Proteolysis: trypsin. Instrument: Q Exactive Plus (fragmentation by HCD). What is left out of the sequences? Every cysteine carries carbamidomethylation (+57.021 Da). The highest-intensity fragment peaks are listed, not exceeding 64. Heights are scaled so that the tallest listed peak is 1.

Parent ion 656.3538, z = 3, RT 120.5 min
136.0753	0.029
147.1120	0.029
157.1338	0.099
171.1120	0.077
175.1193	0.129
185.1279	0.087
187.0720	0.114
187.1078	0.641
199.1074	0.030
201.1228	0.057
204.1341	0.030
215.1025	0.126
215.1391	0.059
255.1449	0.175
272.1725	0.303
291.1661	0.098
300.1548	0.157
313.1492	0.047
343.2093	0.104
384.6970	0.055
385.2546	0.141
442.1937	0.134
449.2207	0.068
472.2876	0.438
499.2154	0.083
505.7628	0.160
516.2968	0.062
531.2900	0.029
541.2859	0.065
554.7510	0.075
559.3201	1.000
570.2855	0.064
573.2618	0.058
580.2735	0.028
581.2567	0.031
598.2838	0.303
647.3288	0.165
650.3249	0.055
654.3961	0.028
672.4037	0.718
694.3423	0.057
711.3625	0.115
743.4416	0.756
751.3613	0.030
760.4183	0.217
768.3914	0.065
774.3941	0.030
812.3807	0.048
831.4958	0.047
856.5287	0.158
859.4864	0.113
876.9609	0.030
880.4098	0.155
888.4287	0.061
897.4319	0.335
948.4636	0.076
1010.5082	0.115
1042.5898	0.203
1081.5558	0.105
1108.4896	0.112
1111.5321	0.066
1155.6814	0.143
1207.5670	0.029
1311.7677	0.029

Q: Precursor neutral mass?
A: With 1.00728 as the proton mass, (m/z − 1.00728) × 3 = 1966.040 Da.

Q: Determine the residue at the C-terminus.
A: Arginine, written R.

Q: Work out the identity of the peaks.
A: {"y5": 559.3201, "y7": 743.4416, "y6": 672.4037, "a2": 187.1078, "y4": 472.2876, "int PTNEGV": 598.2838, "y2": 272.1725, "y10": 1042.5898, "y2-NH3": 255.1449, "y8": 856.5287, "int LGE": 300.1548, "y11": 1155.6814, "y3": 385.2546, "int PTNE": 442.1937, "y1": 175.1193, "b2": 215.1025, "int EG": 187.0720, "int IA-CO": 157.1338, "int IA": 185.1279, "int PTNEG": 499.2154, "int LG": 171.1120, "b11": 1111.5321, "int LS": 201.1228, "b8": 812.3807, "int PTN": 313.1492, "int PT": 199.1074, "y13": 1311.7677, "y6-H2O": 654.3961}

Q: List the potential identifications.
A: DVPTNEGVLGEIALSSLPR
ID confidence: very high, 99%
Competing matches: none in contention
Probable second peptide in the scan: RVPYMLVCGDKEVESGK [z=3] - y1 147.1120, y2 204.1341, y3 291.1661, b4 516.2968, b6 760.4183, b7 859.4864, y9 948.4636, y10 1108.4896, y11 1207.5670